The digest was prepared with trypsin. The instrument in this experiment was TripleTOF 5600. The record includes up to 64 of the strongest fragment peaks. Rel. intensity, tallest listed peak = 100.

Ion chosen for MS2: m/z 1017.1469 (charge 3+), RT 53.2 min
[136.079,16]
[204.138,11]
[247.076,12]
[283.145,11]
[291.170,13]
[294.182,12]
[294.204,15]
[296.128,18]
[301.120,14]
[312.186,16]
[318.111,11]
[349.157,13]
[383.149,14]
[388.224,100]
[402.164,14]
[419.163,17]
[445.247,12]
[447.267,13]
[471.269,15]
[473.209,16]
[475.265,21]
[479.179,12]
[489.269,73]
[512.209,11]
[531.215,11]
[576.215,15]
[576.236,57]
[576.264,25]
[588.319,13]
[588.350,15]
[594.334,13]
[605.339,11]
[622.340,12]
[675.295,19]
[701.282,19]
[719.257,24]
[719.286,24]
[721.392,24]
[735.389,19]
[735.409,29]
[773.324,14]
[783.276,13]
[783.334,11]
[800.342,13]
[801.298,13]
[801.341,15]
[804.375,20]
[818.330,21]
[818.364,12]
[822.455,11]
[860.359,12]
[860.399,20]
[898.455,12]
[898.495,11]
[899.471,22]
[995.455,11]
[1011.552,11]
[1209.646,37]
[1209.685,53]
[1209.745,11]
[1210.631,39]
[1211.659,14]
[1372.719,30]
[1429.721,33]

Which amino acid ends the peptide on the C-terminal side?
Lysine, written K.

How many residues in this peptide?
Length: 28 residues.

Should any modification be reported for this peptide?
The answer is no.

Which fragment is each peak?
204.138 y2; 291.170 y3; 388.224 y4; 489.269 y5; 588.350 y6; 735.409 y7; 898.455 y8; 1011.552 y9; 1209.646 y11; 605.339 y11^2; 1372.719 y12; 1429.721 y13; 247.076 b2; 318.111 b3; 419.163 b4; 719.257 b7; 818.330 b8; 471.269 y5-H2O; 701.282 b7-H2O; 800.342 b8-H2O; 801.298 b8-NH3; 301.120 AND internal; 349.157 QGY internal; 402.164 TAND internal; 445.247 FVTP internal; 475.265 YPTL internal; 479.179 SEFD internal; 576.236 PSEFD internal; 675.295 PSEFDV internal; 721.392 PTLYFV internal; 136.079 immonium Y; 1210.631 y11 M+1

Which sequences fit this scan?
MDATANDVPSEFDVQGYPTLYFVTPSGK (99%)

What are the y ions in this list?
y2, y3, y4, y5, y6, y7, y8, y9, y11, y12 and y13.

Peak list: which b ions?
b2, b3, b4, b7 and b8.

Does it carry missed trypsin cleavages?
No, none.

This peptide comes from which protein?
Protein disulfide-isomerase (PDI, P52588, Zea mays), residues 436 to 463 (not unique: other genes encoding it, 4).